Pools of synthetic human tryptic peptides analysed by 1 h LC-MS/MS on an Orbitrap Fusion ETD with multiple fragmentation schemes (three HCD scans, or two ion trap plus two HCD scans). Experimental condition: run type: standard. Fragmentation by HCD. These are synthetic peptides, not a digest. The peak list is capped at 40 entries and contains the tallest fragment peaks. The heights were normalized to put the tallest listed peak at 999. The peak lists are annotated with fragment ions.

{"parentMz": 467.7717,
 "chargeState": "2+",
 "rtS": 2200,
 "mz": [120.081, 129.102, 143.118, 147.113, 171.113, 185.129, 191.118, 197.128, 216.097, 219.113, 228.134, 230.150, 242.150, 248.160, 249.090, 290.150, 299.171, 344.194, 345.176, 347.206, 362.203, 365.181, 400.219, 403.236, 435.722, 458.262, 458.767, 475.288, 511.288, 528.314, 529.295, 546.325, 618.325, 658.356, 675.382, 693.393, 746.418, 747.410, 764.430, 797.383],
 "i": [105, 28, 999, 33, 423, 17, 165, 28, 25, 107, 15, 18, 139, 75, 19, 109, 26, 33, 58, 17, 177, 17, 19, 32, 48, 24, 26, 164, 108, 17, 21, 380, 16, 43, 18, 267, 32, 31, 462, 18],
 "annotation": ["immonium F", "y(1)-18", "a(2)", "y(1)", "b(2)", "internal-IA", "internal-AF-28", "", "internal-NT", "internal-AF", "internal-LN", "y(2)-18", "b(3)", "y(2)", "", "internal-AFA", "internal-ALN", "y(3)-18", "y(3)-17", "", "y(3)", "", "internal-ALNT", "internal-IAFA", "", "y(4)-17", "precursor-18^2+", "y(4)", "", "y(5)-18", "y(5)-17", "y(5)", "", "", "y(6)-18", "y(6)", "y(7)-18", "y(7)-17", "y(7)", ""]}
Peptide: GIAFALNTK - secure
Formula: C43H71N11O12
Calculated monoisotopic mass: 933.5284 Da
Explained intensity: 93%
Cleavages seen: 7 of 8
Neutral mass: 933.529 Da
Order not fixed by the main ion series: G1-I2